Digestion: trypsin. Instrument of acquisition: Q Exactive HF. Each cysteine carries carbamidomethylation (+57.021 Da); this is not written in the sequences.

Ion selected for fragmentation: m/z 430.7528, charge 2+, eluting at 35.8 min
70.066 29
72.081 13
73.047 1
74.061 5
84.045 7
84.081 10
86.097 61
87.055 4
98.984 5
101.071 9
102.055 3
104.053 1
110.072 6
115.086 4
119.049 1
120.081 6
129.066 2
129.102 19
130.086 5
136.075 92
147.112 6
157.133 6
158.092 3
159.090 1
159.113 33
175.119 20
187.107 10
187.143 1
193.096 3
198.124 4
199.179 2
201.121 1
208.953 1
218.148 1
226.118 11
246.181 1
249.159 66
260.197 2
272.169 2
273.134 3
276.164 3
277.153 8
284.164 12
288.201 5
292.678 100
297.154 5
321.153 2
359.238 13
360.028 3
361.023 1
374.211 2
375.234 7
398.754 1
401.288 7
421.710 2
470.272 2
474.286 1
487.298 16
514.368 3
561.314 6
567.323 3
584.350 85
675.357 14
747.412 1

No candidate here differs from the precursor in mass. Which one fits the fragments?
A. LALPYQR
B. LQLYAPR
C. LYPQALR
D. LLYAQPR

It's C: LYPQALR. Series b and y, matched ions: 3 for A, 4 for B, 8 for C and 4 for D.

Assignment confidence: very high, 99%
Fragment assignments: Imm-P (70.066), Imm-Q-NH3 (84.045), Imm-L/I (86.097), Imm-Q (101.071), Imm-Y (136.075), y1-NH3 (158.092), y1 (175.119), internal-PQ-CO (198.124), internal-PQ (226.118), a2 (249.159), b2 (277.153), y5-NH3++ (284.164), y2 (288.201), y5++ (292.678), internal-PQA (297.154), y3 (359.238), y4-NH3 (470.272), y4 (487.298), y5-NH3 (567.323), y5 (584.350), y6 (747.412)